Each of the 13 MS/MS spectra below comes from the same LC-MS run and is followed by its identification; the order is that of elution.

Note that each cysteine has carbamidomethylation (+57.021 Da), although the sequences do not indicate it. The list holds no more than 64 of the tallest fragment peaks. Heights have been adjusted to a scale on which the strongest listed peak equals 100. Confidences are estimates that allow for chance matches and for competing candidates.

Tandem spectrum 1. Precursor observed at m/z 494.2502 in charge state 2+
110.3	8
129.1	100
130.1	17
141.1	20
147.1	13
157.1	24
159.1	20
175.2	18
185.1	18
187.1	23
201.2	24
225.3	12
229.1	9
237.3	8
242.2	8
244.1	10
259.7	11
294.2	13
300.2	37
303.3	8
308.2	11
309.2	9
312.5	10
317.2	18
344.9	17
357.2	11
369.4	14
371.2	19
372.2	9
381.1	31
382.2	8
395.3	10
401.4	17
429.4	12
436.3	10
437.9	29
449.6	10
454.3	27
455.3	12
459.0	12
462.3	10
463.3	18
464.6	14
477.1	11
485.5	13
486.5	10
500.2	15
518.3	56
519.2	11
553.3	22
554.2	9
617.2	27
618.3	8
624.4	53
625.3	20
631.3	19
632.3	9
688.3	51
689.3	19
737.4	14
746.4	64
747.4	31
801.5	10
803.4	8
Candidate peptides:
- ADIAVHSM(+15.99)K: 0.99
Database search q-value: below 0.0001
Fragment annotation: 129.1: y(1)-H2O, 147.1: y(1), 159.1: a(2), 187.1: b(2), 259.7: y(4)++, 294.2: y(2), 300.2: b(3), 344.9: y(6)++, 371.2: b(4), 381.1: y(3), 382.2: y(3) iso1, 401.4: y(7)++, 485.5: precursor-H2O++, 500.2: y(4)-H2O, 518.3: y(4), 519.2: y(4) iso1, 617.2: y(5), 618.3: y(5) iso1, 688.3: y(6), 689.3: y(6) iso1, 801.5: y(7)

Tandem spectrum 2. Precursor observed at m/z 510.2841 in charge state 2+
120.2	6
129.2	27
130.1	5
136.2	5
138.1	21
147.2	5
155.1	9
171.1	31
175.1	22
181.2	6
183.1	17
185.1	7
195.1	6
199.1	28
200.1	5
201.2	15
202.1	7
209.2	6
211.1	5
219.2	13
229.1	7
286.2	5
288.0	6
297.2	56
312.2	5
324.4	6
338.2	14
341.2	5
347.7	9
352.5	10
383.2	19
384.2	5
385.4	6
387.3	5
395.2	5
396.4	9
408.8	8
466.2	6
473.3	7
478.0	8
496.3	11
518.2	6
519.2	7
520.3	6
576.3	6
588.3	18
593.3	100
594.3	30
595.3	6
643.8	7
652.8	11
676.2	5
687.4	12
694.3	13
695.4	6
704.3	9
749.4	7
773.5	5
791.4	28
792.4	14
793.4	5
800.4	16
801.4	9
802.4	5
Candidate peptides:
- LDPTPIAHR: 0.99
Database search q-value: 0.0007
Fragment annotation: 175.1: y(1), 201.2: a(2), 211.1: b(2)-H2O, 229.1: b(2), 297.2: y(5)++, 312.2: y(2), 347.7: y(6)++, 383.2: y(3), 384.2: y(3) iso1, 396.4: y(7)++, 496.3: y(4), 576.3: y(5)-NH3, 593.3: y(5), 594.3: y(5) iso1, 694.3: y(6), 695.4: y(6) iso1, 773.5: y(7)-H2O, 791.4: y(7), 792.4: y(7) iso1

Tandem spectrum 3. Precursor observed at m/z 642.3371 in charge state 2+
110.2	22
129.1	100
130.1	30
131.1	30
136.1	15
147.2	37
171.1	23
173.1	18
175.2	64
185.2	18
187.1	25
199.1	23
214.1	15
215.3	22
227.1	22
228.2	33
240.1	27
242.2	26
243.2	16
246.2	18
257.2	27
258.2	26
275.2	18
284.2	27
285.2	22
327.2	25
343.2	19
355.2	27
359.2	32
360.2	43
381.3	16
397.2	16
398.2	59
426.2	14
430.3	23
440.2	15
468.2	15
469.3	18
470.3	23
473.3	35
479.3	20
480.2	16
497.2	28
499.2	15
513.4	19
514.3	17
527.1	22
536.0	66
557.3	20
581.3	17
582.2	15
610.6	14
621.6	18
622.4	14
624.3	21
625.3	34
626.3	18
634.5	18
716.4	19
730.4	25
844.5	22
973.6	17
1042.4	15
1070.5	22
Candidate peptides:
- LQKEYFAEQK: 0.90
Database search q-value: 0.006
Fragment annotation: 129.1: y(1)-H2O, 136.1: imm. Y, 147.2: y(1), 214.1: a(2), 242.2: b(2), 257.2: y(2)-H2O, 275.2: y(2), 499.2: b(4), 1042.4: y(8)

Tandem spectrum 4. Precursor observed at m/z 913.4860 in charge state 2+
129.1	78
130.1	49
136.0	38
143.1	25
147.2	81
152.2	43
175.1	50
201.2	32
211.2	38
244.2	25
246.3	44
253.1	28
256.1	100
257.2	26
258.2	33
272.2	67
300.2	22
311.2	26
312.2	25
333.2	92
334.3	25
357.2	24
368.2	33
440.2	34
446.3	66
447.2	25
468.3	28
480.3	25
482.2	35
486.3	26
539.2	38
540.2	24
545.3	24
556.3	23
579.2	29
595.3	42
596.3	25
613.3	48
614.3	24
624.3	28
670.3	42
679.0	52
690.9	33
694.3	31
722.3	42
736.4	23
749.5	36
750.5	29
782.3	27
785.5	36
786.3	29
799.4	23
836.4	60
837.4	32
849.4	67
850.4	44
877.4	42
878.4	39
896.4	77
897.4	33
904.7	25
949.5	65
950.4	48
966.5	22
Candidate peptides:
- AALVDHDNIKSTDISVK: 0.99
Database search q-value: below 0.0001
Fragment annotation: 143.1: b(2), 147.2: y(1), 246.3: y(2), 256.1: b(3), 333.2: y(3), 446.3: y(4), 447.2: y(4) iso1, 579.2: a(6), 679.0: y(12)++, 722.3: b(7), 736.4: y(13)++, 749.5: y(7), 836.4: b(8), 837.4: b(8) iso1, 877.4: y(8), 904.7: precursor-H2O++, 949.5: b(9), 950.4: b(9) iso1

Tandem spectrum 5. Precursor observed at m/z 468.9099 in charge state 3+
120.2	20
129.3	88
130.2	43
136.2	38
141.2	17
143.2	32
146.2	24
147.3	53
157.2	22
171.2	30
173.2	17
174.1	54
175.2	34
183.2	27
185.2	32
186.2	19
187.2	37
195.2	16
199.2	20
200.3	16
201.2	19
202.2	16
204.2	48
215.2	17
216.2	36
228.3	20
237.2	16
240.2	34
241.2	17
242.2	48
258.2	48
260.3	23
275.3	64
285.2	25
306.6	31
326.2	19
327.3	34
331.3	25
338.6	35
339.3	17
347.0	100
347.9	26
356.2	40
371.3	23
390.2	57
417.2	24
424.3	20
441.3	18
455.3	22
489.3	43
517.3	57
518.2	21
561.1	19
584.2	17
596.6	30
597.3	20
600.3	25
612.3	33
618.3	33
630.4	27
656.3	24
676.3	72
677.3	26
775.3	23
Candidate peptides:
- M(+15.99)QREDVLGEALK: 0.99
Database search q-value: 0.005
Fragment annotation: 147.3: y(1), 242.2: y(2)-H2O, 260.3: y(2), 331.3: y(3), 338.6: b(5)++, 517.3: y(5), 518.2: y(5) iso1, 561.1: b(4), 630.4: y(6), 676.3: b(5), 677.3: b(5) iso1, 775.3: b(6)

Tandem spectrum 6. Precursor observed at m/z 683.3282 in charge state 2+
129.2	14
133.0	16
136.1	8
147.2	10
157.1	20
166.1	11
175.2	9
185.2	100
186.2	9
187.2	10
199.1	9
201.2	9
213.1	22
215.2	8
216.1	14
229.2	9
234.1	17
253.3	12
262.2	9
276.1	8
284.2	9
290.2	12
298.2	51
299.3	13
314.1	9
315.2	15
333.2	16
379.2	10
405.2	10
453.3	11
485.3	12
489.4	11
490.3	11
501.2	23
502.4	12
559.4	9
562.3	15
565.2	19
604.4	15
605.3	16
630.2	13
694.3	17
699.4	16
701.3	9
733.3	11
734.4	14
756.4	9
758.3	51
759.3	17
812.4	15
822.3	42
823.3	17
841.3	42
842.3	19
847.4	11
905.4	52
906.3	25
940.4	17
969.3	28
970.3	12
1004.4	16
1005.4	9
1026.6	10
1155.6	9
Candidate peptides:
- LALVM(+15.99)GAEGEGM(+15.99)R: 0.99
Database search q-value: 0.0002
Fragment annotation: 157.1: a(2) or y(1)-H2O, 175.2: y(1), 185.2: b(2), 298.2: b(3), 379.2: b(4)-H2O or y(3), 485.3: y(9)++, 565.2: y(5), 694.3: y(6), 822.3: y(8), 823.3: y(8) iso1, 969.3: y(9), 970.3: y(9) iso1

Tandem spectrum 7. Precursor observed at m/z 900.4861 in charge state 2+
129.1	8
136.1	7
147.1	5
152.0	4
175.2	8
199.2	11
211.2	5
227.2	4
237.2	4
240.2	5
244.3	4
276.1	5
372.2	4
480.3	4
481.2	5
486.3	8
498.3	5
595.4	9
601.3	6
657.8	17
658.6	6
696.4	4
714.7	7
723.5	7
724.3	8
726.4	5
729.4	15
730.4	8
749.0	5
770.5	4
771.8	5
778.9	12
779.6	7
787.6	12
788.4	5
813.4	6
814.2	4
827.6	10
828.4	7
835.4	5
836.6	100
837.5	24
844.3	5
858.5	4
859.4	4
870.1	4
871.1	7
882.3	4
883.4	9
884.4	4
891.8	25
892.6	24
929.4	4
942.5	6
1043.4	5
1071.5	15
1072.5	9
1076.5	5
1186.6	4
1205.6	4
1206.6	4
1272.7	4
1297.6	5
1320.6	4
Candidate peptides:
- ILPRDEFAESRPLEK: 0.99
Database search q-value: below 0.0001
Fragment annotation: 129.1: y(1)-H2O, 147.1: y(1), 199.2: a(2), 227.2: b(2), 276.1: y(2), 372.2: y(3)-NH3, 480.3: b(4), 486.3: y(4), 595.4: b(5), 657.8: b(11)++, 696.4: a(6), 724.3: b(6), 729.4: y(6), 730.4: y(6) iso1, 787.6: y(13)++, 827.6: b(14)++, 858.5: y(7), 891.8: precursor-H2O++, 929.4: y(8), 942.5: b(8), 1071.5: b(9), 1072.5: b(9) iso1, 1076.5: y(9), 1205.6: y(10), 1206.6: y(10) iso1, 1297.6: b(11)-NH3, 1320.6: y(11)

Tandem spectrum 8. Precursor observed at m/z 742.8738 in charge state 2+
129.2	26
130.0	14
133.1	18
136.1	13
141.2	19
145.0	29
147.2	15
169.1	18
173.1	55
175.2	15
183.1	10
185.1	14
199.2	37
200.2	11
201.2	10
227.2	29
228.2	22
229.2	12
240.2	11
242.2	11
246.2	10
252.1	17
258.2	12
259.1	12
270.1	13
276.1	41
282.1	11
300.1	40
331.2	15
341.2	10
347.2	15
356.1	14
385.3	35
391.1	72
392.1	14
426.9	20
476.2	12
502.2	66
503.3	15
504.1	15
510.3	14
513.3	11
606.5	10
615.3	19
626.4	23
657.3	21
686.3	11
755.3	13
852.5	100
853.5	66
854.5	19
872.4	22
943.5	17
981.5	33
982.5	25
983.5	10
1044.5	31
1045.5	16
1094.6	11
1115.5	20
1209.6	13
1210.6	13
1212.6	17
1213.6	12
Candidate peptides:
- DCDIEPELKPIR: 0.99
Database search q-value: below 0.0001
Fragment annotation: 175.2: y(1), 270.1: y(2)-H2O, 276.1: b(2), 385.3: y(3), 391.1: b(3), 392.1: b(3) iso1, 426.9: y(7)++, 476.2: a(4), 513.3: y(4), 626.4: y(5), 852.5: y(7), 853.5: y(7) iso1, 981.5: y(8), 982.5: y(8) iso1, 1094.6: y(9), 1209.6: y(10)

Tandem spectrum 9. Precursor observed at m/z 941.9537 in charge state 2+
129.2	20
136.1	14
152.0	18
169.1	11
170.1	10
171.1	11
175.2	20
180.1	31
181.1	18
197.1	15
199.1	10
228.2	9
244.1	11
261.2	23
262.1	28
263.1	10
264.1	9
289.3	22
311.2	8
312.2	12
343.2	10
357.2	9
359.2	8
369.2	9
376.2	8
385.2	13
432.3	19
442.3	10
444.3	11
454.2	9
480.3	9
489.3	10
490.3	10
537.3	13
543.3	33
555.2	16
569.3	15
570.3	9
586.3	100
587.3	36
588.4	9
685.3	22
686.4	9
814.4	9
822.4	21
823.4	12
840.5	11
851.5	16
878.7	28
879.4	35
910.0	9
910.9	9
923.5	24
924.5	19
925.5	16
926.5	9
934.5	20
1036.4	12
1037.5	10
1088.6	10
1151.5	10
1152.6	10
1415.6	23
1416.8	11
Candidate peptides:
- IM(+15.99)LDNEDITHVPAENR: 0.99
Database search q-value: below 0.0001
Fragment annotation: 175.2: y(1), 261.2: b(2), 289.3: y(2), 489.3: y(4) or b(4), 569.3: y(5)-NH3, 586.3: y(5), 587.3: y(5) iso1, 685.3: y(6), 686.4: y(6) iso1, 822.4: y(7), 823.4: y(7) iso1, 923.5: y(8), 1036.4: y(9), 1151.5: y(10)

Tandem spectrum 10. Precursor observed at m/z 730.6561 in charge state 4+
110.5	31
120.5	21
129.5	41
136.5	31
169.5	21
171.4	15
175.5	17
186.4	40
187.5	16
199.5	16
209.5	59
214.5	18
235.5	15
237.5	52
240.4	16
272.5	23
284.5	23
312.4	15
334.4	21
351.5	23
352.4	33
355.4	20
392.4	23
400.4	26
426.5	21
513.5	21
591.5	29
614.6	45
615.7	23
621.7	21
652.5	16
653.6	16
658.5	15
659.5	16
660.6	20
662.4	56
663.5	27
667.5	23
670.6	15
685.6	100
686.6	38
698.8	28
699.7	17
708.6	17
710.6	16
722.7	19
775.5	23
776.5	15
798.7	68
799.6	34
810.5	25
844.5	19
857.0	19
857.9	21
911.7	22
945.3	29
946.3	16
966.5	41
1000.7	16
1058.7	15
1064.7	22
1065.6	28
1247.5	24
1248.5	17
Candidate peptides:
- HVDPAAAIQQGKVESSKDFLIATLKPR: 0.99
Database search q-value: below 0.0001
Fragment annotation: 175.5: y(1), 209.5: a(2), 272.5: y(2), 352.4: b(3), 400.4: y(3), 513.5: y(4), 591.5: b(6), 614.6: y(5), 615.7: y(5) iso1, 621.7: b(18)+++, 658.5: b(13)++, 662.4: b(7), 663.5: b(7) iso1, 667.5: y(6)-H2O or y(18)-H2O+++, 670.6: b(19)+++, 685.6: y(6), 686.6: y(6) iso1, 775.5: b(8), 776.5: b(8) iso1, 798.7: y(7), 799.6: y(7) iso1, 911.7: y(8), 945.3: y(17)++, 1058.7: y(9)

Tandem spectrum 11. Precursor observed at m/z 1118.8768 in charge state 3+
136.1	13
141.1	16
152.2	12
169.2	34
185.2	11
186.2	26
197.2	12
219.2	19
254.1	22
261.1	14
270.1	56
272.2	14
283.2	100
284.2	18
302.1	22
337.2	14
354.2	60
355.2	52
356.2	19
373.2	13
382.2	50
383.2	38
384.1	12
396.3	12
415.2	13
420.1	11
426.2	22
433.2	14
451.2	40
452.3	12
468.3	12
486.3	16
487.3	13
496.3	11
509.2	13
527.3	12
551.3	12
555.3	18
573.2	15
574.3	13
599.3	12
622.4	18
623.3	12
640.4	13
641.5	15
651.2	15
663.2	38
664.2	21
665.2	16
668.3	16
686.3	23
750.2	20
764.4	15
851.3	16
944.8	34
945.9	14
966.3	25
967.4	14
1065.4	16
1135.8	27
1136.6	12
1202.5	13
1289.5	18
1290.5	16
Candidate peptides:
- GTLM(+15.99)ATLPANVPGDIPAIGFISHVDTSPDCSGK: 0.90
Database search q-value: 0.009
Fragment annotation: 141.1: b(2)-H2O, 254.1: b(3)-H2O, 272.2: b(3), 426.2: y(8)++, 451.2: y(4), 452.3: y(4) iso1, 573.2: b(6)-H2O, 663.2: y(6), 664.2: y(6) iso1, 686.3: b(7)-H2O, 750.2: y(7), 851.3: y(8), 944.8: y(18)++, 966.3: y(9), 967.4: y(9) iso1, 1065.4: y(10), 1135.8: y(22)++, 1202.5: y(11), 1289.5: y(12), 1290.5: y(12) iso1

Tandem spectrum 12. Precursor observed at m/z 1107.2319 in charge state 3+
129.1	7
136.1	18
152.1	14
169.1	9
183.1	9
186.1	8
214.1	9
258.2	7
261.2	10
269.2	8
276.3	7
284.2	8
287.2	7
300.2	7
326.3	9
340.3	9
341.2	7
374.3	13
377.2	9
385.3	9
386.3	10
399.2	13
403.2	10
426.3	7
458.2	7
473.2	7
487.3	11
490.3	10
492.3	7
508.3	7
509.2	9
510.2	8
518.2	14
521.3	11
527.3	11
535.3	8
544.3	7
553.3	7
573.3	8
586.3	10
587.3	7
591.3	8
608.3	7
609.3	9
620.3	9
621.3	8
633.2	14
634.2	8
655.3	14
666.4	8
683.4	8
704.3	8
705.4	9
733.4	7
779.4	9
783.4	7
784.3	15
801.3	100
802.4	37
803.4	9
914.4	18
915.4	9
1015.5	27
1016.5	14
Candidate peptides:
- GQTAYSSVILGNVGNQLLTM(+15.99)QITLPADDQQK: 0.90
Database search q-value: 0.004
Fragment annotation: 136.1: imm. Y, 186.1: b(2), 258.2: y(2)-NH3, 287.2: b(3), 403.2: y(3), 508.3: y(9)++, 518.2: y(4), 521.3: b(5), 608.3: b(6), 633.2: y(5), 704.3: y(6), 783.4: y(7)-H2O, 784.3: y(7)-NH3, 801.3: y(7), 802.4: y(7) iso1, 914.4: y(8), 915.4: y(8) iso1, 1015.5: y(9), 1016.5: y(9) iso1

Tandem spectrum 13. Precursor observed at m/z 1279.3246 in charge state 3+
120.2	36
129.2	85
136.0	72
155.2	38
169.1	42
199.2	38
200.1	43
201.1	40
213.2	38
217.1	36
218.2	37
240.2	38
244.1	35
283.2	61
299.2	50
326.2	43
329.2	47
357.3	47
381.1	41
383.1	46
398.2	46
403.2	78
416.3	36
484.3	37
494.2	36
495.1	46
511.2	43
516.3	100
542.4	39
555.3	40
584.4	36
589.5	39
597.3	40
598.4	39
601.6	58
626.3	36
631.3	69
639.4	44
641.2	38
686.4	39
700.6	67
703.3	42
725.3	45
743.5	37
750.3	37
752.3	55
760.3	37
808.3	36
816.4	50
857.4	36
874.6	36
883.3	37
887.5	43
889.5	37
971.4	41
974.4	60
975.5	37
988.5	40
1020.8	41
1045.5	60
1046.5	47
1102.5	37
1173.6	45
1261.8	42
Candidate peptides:
- KAM(+15.99)LQDIATLTGGTVISEEIGM(+15.99)ELEKATLEDLGQAK: 0.90
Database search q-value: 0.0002
Fragment annotation: 200.1: b(2), 218.2: y(2), 329.2: b(3)-H2O or y(3)-NH3, 403.2: y(4), 516.3: y(5), 631.3: y(6), 703.3: b(6), 760.3: y(7), 816.4: b(7), 887.5: b(8), 974.4: y(9), 975.5: y(9) iso1, 988.5: b(9), 1045.5: y(10), 1046.5: y(10) iso1, 1173.6: y(11)

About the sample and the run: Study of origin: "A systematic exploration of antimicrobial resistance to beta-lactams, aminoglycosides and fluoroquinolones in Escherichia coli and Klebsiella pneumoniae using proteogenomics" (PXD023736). The material is from Escherichia coli. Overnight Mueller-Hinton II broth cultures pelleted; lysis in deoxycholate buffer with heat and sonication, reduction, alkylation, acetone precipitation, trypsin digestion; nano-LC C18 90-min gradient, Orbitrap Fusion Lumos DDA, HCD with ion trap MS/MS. Sample details: material: cell pellet; medium: Mueller-Hinton II broth; time: overnight culture. For digestion, trypsin was used. Instrument = Orbitrap Fusion Lumos; fragmentation = HCD. MS2 resolution: low (0.5 m/z tolerance).